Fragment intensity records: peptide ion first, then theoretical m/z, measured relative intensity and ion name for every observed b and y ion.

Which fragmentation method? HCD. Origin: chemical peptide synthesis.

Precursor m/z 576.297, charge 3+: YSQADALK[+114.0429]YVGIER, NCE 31
175.119|13% (y1)
251.103|12% (b2)
287.171|2% (y5 2+)
304.162|8% (y2)
379.161|3% (b3)
417.246|8% (y3)
450.198|5% (b4)
474.267|100% (y4)
489.772|16% (y7 2+)
546.314|8% (y8 2+)
565.225|6% (b5)
573.336|56% (y5)
581.833|2% (y9 2+)
636.262|6% (b6)
639.346|3% (y10 2+)
674.865|6% (y11 2+)
736.399|86% (y6)
738.894|3% (y12 2+)
749.346|8% (b7)
782.410|10% (y13 2+)
978.537|22% (y7)
991.484|8% (b8)
1091.621|6% (y8)
1154.548|3% (b9)
1162.658|4% (y9)
1277.685|4% (y10)
1348.722|3% (y11)

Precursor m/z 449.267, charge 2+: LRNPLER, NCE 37
175.119|100% (y1)
241.148|2% (b4 2+)
257.653|5% (y4 2+)
270.192|22% (b2)
304.162|9% (y2)
362.211|6% (b6 2+)
384.235|51% (b3)
392.725|10% (y6 2+)
417.246|6% (y3)
481.288|5% (b4)
514.298|60% (y4)
594.372|20% (b5)
628.341|63% (y5)
723.415|26% (b6)

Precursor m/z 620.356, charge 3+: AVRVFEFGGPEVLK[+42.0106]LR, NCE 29
175.119|10% (y1)
286.200|5% (y4 2+)
288.203|17% (y2)
327.214|6% (b3)
335.734|3% (y5 2+)
351.700|2% (b6 2+)
426.282|2% (b4)
448.782|95% (y7 2+)
453.745|3% (b8 2+)
458.309|49% (y3)
477.293|10% (y8 2+)
482.256|5% (b9 2+)
530.782|3% (b10 2+)
571.393|92% (y4)
573.351|9% (b5)
579.338|2% (y10 2+)
595.304|7% (b11 2+)
644.838|2% (b12 2+)
670.461|65% (y5)
702.393|38% (b6)
799.504|34% (y6)
844.978|2% (y14 2+)
849.462|24% (b7)
896.556|32% (y7)
906.483|36% (b8)
953.578|10% (y8)
963.505|100% (b9)
1010.599|16% (y9)
1157.668|2% (y10)
1189.600|20% (b11)
1288.668|4% (b12)
1401.753|1% (b13)

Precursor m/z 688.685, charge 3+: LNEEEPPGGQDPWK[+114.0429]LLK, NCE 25
147.113|3% (y1)
228.134|14% (b2)
260.197|2% (y2)
357.177|6% (b3)
373.281|3% (y3)
449.779|8% (y6 2+)
486.219|3% (b4)
507.293|2% (y7 2+)
571.322|2% (y8 2+)
615.262|5% (b5)
615.419|1% (y4)
676.870|8% (y11 2+)
725.396|100% (y12 2+)
789.917|8% (y13 2+)
801.498|1% (y5)
854.439|7% (y14 2+)
898.551|12% (y6)
918.960|14% (y15 2+)
975.981|6% (y16 2+)
1013.578|6% (y7)
1141.636|8% (y8)
1255.679|1% (y10)
1352.732|3% (y11)
1449.785|1% (y12)

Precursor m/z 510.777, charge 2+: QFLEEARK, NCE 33
147.113|9% (y1)
276.134|19% (b2)
303.214|6% (y2)
316.672|6% (y5 2+)
373.214|25% (y6 2+)
374.251|40% (y3)
389.218|8% (b3)
437.725|65% (b7 2+)
446.748|7% (y7 2+)
503.294|64% (y4)
632.336|95% (y5)
745.420|100% (y6)
874.442|2% (b7)
892.489|15% (y7)